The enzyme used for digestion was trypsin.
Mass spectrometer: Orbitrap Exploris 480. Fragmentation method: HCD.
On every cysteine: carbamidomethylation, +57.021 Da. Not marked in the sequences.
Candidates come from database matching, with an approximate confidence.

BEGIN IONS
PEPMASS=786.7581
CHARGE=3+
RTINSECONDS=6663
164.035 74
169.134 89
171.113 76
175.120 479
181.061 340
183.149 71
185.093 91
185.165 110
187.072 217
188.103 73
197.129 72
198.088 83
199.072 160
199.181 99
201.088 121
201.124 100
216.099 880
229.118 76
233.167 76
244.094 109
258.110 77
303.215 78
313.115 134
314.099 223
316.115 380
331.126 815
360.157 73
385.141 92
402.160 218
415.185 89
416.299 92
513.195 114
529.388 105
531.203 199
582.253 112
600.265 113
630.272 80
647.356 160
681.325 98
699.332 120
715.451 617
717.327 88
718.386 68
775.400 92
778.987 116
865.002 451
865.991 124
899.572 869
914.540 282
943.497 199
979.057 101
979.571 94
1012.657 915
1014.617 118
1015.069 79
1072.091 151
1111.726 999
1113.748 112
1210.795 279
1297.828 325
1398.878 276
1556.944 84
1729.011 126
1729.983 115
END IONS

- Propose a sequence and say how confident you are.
  SQDAEVGDGTTSVVILAGEILKR
ID confidence: 0.99

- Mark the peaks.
  m/z 175.12: y1
m/z 303.22: y2
m/z 416.30: y3
m/z 529.39: y4
m/z 715.45: y6
m/z 899.57: y8
m/z 1012.66: y9
m/z 1111.73: y10
m/z 1210.80: y11
m/z 1297.83: y12
m/z 1398.88: y13
m/z 1556.94: y15
m/z 1729.01: y17
m/z 865.00: y17^2
m/z 914.54: y18^2
m/z 979.06: y19^2
m/z 1072.09: y21^2
m/z 216.10: b2
m/z 331.13: b3
m/z 402.16: b4
m/z 531.20: b5
m/z 630.27: b6
m/z 198.09: b2-H2O
m/z 199.07: b2-NH3
m/z 313.12: b3-H2O
m/z 314.10: b3-NH3
m/z 385.14: b4-NH3
m/z 513.20: b5-H2O
m/z 188.10: a2
m/z 187.07: int(DA)
m/z 201.09: int(AE)
m/z 201.12: int(EV-CO)
m/z 229.12: int(EV)
m/z 244.09: int(QD)
m/z 258.11: int(AGE)
m/z 316.12: int(DAE)
m/z 415.19: int(DAEV)